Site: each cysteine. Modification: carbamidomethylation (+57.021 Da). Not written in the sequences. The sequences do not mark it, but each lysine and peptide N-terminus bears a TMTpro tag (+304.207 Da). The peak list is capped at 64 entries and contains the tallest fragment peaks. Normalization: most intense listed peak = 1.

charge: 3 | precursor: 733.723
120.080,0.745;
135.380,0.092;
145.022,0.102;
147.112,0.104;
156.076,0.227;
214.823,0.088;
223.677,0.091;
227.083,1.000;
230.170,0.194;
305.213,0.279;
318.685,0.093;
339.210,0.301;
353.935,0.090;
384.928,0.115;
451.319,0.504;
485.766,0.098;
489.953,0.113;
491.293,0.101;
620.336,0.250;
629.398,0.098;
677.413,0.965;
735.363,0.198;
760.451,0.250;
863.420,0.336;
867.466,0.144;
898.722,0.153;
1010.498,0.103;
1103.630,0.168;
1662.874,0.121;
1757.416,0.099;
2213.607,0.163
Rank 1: WEDQFNLGLDPEK
Certainty: 0.99
Other contenders: none
Monoisotopic mass: 2198.1505 Da; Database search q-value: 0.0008; Residues the ladder does not order: F5-D10, P11-E12
Ion assignments: 120.080 -> imm F | 305.213 -> tag ion | 339.210 -> y3^2 | 451.319 -> y1 | 491.293 -> b1 | 620.336 -> b2 | 677.413 -> y3 | 735.363 -> b3 | 863.420 -> b4

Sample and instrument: The protease here was trypsin. The experiment used Orbitrap Exploris 480 as its mass spectrometer. Multiply charged fragments may be listed at their singly charged m/z, since the data were charge-deconvoluted.